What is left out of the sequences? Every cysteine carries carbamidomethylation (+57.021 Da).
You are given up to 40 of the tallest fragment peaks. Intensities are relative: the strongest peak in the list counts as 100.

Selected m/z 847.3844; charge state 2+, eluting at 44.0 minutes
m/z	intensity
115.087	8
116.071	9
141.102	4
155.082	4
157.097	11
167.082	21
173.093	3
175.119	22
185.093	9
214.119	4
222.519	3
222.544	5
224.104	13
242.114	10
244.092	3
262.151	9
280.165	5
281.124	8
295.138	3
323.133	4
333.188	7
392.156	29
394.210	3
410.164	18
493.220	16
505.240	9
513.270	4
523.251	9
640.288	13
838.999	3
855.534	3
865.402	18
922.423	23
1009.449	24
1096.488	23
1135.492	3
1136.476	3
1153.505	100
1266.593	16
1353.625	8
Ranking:
* EGGPSLGSSGPQFCASR 99%
Modified residues: only the fixed ones
Elemental formula: C69H108N22O26S
Monoisotopic mass: 1692.7526 Da
Error: +1.0 ppm
Share of listed intensity explained: 79%
Bonds covered: 13 of 16
From protein: NADPH oxidase organizer 1 (NOXO1, Q8NFA2)
Location: 230-246
Protein's organism: Homo sapiens
Precursor neutral mass: 1692.754 Da
Residues the ladder does not order: E1-G3, P11-Q12
Identified fragments: 155.082 is internal GP, 157.097 is internal PS-CO, 167.082 is internal PS-H2O, 175.119 is y1, 185.093 is internal PS, 224.104 is internal GPS-H2O, 242.114 is internal GPS, 244.092 is b3, 262.151 is y2, 323.133 is b4-H2O, 333.188 is y3, 410.164 is b5-H2O, 493.220 is y4, 523.251 is b6-H2O, 640.288 is y5, 865.402 is y7, 922.423 is y8, 1009.449 is y9, 1096.488 is y10, 1135.492 is y11-H2O, 1136.476 is y11-NH3, 1153.505 is y11, 1266.593 is y12, 1353.625 is y13

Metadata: The material is from Homo sapiens. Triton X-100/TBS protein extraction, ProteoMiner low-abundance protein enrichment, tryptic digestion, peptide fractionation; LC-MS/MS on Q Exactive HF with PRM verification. Recorded for this sample: material: colon tissue; method: LC-MS/MS, Q Exactive HF. Peptides were produced with trypsin as the protease. Fragmentation method: HCD.